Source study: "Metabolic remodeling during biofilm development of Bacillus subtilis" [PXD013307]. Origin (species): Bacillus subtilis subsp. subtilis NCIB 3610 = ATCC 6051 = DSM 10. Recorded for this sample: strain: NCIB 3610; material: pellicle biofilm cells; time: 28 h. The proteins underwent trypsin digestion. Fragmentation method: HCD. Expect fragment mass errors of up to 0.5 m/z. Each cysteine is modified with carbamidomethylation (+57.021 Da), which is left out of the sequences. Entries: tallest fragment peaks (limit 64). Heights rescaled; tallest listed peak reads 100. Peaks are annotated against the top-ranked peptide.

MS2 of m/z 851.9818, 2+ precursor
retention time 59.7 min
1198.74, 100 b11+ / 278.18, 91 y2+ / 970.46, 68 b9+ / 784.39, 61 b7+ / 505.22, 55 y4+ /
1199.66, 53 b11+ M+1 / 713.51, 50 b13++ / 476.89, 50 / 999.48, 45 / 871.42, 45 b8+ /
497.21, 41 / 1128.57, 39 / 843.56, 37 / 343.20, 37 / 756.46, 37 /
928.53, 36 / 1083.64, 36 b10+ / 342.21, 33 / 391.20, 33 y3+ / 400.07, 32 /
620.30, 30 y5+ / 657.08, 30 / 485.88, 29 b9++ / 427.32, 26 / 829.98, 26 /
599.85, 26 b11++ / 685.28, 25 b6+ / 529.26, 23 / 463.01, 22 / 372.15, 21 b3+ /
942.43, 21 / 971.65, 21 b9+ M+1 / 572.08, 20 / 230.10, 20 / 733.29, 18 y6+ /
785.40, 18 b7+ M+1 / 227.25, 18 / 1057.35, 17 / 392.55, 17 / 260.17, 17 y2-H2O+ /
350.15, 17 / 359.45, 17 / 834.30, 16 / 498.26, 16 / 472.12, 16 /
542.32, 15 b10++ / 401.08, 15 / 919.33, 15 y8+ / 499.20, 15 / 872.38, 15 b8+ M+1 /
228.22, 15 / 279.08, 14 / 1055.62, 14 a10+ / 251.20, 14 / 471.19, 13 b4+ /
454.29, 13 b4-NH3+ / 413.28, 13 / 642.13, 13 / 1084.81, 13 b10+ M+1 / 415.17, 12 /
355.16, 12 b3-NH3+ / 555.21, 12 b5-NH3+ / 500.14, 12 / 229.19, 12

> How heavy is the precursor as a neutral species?
1701.949 Da, the result of (m/z minus 1.00728) times 2.

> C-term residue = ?
K = lysine.

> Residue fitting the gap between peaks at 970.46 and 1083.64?
Observed difference: 113.18. Matching residue: leucine or isoleucine (L/I). Residue mass: 113.08.

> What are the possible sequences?
1. TNRVTIVSVIDNLMK [0.99]

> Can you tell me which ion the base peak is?
That peak, m/z 1198.74, is b11+: the first 11 residues (TNRVTIVSVID), charge 1+.

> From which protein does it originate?
N-acetyl-gamma-glutamyl-phosphate reductase (argC, P23715), residues 302 to 316.

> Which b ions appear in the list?
b3, b4, b6, b7, b8, b9, b10, b11 and b13.

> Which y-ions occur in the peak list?
y2, y3, y4, y5, y6 and y8.